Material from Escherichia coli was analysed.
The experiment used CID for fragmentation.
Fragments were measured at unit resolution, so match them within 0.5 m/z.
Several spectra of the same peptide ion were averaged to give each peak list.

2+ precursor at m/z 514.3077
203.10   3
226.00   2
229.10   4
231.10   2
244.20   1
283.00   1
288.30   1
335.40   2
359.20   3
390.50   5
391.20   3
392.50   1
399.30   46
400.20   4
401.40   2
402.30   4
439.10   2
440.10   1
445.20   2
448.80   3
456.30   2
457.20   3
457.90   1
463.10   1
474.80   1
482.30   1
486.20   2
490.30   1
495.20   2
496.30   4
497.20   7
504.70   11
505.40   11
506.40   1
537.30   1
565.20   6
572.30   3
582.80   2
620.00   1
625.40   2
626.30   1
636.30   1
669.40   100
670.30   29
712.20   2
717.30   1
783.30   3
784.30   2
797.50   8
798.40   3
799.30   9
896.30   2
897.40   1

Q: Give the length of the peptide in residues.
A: Residues: 9.

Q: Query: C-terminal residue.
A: R, arginine.

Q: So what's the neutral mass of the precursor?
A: 1026.601 Da, calculated as (m/z − 1.00728) × 2.

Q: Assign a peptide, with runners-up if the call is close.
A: {"MVKPGINLR": "99%"}

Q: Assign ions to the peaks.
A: y3 = 402.30 | y5 = 572.30 | y6 = 669.40 | y6^2 = 335.40 | y7 = 797.50 | y7^2 = 399.30 | y8^2 = 448.80 | b2 = 231.10 | b3 = 359.20 | b4 = 456.30 | b5-17 = 496.30 | a2 = 203.10 | p-18^2 = 505.40 | y6 iso1 = 670.30 | y7 iso1 = 798.40